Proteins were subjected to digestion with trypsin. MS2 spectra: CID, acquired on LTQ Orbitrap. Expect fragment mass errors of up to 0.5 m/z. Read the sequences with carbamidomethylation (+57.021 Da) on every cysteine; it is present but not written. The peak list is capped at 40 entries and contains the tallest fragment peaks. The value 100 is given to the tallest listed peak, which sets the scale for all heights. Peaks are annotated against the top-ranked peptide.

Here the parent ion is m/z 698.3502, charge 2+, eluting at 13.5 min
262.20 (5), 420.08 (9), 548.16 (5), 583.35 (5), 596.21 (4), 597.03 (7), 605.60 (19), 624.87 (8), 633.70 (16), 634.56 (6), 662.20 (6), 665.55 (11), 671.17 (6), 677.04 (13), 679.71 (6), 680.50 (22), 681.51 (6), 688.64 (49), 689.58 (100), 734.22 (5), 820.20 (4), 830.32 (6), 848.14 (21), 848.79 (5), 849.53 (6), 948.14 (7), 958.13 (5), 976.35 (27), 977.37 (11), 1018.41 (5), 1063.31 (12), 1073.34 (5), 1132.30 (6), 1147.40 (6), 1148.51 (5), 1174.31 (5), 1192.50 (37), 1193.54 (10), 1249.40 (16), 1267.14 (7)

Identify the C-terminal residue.
K = lysine.

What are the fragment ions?
| m/z | ion |
|---|---|
| 420.08 | y4 |
| 548.16 | y5 |
| 734.22 | y7 |
| 1018.41 | y9 |
| 583.35 | y10 2+ |
| 633.70 | y11 2+ |
| 662.20 | b5 |
| 848.14 | b7 |
| 976.35 | b8 |
| 1063.31 | b9 |
| 1192.50 | b10 |
| 1249.40 | b11 |
| 1147.40 | y10-H2O |
| 830.32 | b7-H2O |
| 1174.31 | b10-H2O |
| 689.58 | p-H2O 2+ |
| 977.37 | b8 iso1 |
| 1193.54 | b10 iso1 |

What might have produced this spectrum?
ETFRQSVQSEGK (confident, 99%)

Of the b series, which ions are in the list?
b5, b7, b8, b9, b10 and b11.

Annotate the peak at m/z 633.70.
m/z: 633.70 | Ion: y11 2+ | Description: the last 11 residues (TFRQSVQSEGK), charge 2+

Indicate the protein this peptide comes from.
Elongation factor G (fusA, A0A2T5IP98), residues 484 to 495.